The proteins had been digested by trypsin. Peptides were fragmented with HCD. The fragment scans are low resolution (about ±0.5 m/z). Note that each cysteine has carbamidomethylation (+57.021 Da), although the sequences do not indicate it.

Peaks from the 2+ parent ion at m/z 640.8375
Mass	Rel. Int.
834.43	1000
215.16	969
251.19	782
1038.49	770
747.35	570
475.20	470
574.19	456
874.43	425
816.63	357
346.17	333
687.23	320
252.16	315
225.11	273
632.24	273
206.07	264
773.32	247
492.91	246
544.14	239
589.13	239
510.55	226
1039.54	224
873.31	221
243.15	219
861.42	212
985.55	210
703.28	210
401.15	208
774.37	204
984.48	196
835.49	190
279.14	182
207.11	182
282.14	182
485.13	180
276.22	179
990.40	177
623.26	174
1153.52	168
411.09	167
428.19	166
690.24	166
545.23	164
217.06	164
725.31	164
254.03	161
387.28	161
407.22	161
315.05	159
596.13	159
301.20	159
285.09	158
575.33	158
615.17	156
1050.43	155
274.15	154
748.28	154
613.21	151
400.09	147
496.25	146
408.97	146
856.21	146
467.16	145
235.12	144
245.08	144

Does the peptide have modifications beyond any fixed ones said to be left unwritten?
None.

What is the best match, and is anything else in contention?
EIGFSGTAMIVR
Estimated confidence: almost certain

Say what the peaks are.
y8 = 834.43, a2 = 215.16, y10 = 1038.49, y7 = 747.35, y6^2+ = 346.17, b2-H2O = 225.11, y10 isotope = 1039.54, b2 = 243.15, y8 isotope = 835.49, b3-H2O = 282.14, y6 = 690.24, y3 = 387.28, y2 = 274.15, y7 isotope = 748.28